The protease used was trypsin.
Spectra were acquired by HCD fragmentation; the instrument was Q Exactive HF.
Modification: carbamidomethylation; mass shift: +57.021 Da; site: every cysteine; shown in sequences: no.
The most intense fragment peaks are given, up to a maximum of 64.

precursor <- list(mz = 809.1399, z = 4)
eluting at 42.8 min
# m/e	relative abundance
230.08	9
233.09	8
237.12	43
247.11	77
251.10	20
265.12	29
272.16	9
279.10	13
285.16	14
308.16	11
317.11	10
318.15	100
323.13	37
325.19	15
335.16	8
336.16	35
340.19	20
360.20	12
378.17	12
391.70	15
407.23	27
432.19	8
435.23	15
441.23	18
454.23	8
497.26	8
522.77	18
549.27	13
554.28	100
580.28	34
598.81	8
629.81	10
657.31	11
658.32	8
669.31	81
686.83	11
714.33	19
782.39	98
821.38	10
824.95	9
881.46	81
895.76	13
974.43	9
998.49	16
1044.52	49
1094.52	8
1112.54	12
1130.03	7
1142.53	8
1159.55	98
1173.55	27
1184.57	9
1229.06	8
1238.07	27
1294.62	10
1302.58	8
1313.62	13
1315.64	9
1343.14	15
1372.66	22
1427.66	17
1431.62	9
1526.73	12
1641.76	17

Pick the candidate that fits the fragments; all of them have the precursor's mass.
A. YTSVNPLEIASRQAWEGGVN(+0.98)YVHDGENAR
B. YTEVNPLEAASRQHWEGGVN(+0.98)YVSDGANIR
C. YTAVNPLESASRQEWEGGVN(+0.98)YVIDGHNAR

Best fit: C
Match counts for b and y ions: 2 for A, 1 for B and 29 for C.

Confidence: 0.99
What each peak is:
- 554.28: y5
- 318.15: b3-H2O
- 1159.55: y10
- 782.39: y7
- 669.31: y6
- 881.46: y8
- 247.11: b2-H2O
- 1044.52: y9
- 237.12: a2
- 336.16: b3
- 580.28: y10 2+
- 265.12: b2
- 407.23: a4
- 1173.55: y21 2+
- 1238.07: y22 2+
- 1372.66: y13
- 251.10: internal N(+0.98)Y-CO
- 340.19: internal PLE
- 522.77: y9 2+
- 441.23: y8 2+
- 325.19: internal NPL
- 391.70: y7 2+
- 1343.14: y24 2+
- 435.23: b4
- 285.16: internal AVN
- 549.27: b5
- 895.76: y24 3+
- 279.10: internal N(+0.98)Y
- 360.20: y3
- 378.17: internal VN(+0.98)Y
- 1526.73: y28-H2O 2+
- 686.83: y13 2+
- 308.16: a3
- 1294.62: y23 2+
- 629.81: y11 2+
- 272.16: internal TAV
- 1315.64: y12
- 335.16: y6 2+
- 497.26: y4
- 1229.06: y22-H2O 2+
- 454.23: internal NPLE
- 1142.53: y10-NH3
- 658.32: y12 2+
- 1094.52: y19 2+
- 1130.03: y20 2+